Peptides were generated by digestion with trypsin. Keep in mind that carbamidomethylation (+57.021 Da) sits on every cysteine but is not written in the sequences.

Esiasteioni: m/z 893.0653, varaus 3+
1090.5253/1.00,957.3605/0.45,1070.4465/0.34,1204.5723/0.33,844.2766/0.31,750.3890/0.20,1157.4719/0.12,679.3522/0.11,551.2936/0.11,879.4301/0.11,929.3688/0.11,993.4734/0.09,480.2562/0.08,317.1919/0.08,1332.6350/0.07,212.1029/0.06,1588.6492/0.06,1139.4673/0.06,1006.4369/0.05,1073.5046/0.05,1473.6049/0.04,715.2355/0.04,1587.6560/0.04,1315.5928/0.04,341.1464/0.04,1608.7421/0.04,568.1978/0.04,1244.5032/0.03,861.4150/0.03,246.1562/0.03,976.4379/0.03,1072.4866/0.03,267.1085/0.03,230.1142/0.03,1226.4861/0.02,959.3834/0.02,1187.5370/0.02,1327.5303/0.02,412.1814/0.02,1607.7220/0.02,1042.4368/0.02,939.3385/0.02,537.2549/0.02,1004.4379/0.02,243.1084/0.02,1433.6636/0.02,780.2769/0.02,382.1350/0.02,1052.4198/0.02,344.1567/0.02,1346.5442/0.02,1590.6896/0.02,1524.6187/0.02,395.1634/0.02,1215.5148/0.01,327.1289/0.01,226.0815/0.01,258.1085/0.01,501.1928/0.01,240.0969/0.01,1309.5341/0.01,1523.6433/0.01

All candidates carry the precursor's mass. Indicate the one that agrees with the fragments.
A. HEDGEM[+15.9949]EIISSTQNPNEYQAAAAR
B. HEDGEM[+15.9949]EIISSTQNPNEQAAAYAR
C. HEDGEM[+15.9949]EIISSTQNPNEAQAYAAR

C, sequence HEDGEM[+15.9949]EIISSTQNPNEAQAYAAR. Matched b and y ions: 21 for A, 22 for B and 24 for C.

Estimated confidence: 0.99
Peak labels: 246.1562 is y(2); 317.1919 is y(3); 480.2562 is y(4); 551.2936 is y(5); 679.3522 is y(6); 750.3890 is y(7); 879.4301 is y(8); 993.4734 is y(9); 1090.5253 is y(10); 1204.5723 is y(11); 1332.6350 is y(12); 1433.6636 is y(13); 1607.7220 is y(15); 267.1085 is b(2); 382.1350 is b(3); 568.1978 is b(5); 715.2355 is b(6); 844.2766 is b(7); 957.3605 is b(8); 1070.4465 is b(9); 1157.4719 is b(10); 1244.5032 is b(11); 1473.6049 is b(13); 1587.6560 is b(14); 861.4150 is y(8)-H2O; 976.4379 is y(9)-NH3; 1073.5046 is y(10)-NH3; 537.2549 is y(10)-NH3++; 1187.5370 is y(11)-NH3; 1315.5928 is y(12)-NH3; 780.2769 is b(7)-CH4SO; 1139.4673 is b(10)-H2O; 1226.4861 is b(11)-H2O; 929.3688 is a(8); 212.1029 is int(NP); 230.1142 is int(TQ); 243.1084 is int(QN); 341.1464 is int(PNE); 344.1567 is int(TQN); 412.1814 is int(PNEA); 1588.6492 is b(14) isotope